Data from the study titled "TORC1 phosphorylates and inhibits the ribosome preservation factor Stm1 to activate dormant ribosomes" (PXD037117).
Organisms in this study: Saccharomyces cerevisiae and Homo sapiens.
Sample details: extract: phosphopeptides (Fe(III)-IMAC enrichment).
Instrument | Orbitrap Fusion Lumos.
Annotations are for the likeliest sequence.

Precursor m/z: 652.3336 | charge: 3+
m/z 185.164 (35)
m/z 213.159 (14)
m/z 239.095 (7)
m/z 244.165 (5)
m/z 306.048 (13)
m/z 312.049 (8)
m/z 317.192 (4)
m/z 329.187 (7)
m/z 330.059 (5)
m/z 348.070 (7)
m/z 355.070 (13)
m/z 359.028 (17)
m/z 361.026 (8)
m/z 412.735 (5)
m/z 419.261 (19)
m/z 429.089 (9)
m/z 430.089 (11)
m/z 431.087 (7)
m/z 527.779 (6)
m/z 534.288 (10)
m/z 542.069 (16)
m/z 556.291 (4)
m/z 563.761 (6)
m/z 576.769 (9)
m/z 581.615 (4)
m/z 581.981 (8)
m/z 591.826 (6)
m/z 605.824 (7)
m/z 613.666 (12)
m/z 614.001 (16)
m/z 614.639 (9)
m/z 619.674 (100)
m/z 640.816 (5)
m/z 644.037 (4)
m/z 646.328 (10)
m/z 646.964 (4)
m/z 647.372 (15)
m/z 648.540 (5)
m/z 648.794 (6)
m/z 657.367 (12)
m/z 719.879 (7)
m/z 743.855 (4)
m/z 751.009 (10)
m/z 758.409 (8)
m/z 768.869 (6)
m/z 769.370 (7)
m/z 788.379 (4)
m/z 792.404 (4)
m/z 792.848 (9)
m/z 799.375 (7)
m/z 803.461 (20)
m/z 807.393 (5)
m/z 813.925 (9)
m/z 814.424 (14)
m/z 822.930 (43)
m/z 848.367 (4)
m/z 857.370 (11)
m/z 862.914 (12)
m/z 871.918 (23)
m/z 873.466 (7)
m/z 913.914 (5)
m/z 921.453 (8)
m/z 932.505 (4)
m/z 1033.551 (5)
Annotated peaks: 419.261 = y4, 534.288 = y5 +D, 647.372 = y6 +L, 803.461 = y8 +GV, 932.505 = y9 +E, 1033.551 = y10 +T, 807.393 = y14++, 871.918 = y15++ +E, 581.615 = y15+++, 921.453 = y16++ +V, 614.639 = y16+++, 213.159 = b2 +LV, 576.769 = b9++, 768.869 = b13++, 758.409 = y14-H3PO4++, 822.930 = y15-H3PO4++, 862.914 = y15-H2O++, 412.735 = b7-H3PO4++, 527.779 = b9-H3PO4++, 556.291 = b10-H3PO4++, 605.824 = b11-H3PO4++, 719.879 = b13-H3PO4++, 788.379 = b14-H2O++, 185.164 = a2, 619.674 = p-H3PO4+++, 646.328 = p-H2O+++, 769.370 = b13++ iso1
Best match: LVEKRES(+79.97)TEGVLDGSKK (very strong, 98%)
Modifications: phosphorylation on S7
Chemical formula: C79H140N23O32P
Explained intensity: 57%
Backbone bonds with an ion: 9 of 16
Neutral mass: 1953.979 Da
Residues the ladder does not order: K4-S7, G10-V11, G14-K17